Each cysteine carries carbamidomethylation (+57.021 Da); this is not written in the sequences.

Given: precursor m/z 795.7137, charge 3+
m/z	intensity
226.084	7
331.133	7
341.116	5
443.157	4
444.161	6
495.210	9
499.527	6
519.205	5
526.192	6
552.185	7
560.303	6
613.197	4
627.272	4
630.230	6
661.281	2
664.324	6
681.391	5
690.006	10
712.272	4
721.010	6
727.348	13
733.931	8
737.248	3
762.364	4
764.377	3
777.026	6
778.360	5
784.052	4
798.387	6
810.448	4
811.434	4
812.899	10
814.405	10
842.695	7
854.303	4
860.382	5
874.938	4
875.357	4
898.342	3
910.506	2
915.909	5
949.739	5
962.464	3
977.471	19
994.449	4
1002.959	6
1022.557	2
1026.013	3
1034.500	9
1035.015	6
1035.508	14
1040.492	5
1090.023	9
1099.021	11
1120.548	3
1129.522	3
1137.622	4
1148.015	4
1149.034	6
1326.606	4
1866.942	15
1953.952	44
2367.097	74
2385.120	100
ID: TSQ(deam)NSELNNMQDLVEDYKKK (0.80); TSQN(deam)SELNNMQDLVEDYKKK (0.10)
Source protein: Keratin, type II cytoskeletal 2 epidermal (KRT2, P35908)
Protein positions: 248-267
Neutral mass: 2384.119 Da
Peak assignments under the best match:
681.391  y5
810.448  y6
1137.622  y9
812.899  y13^2
1866.942  y15
1953.952  y16
977.471  y16^2
1034.500  y17^2
690.006  y17^3
1099.021  y18^2
519.205  b5
875.357  b8
560.303  y9-18^2
1090.023  y18-18^2
630.230  b6-18
2385.120  prec

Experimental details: Species: Chlamydomonas reinhardtii. Conditions of this sample: material: purified mitochondria; extract: immunoprecipitation eluate. Cleaved with trypsin. The instrument in this experiment was Q Exactive.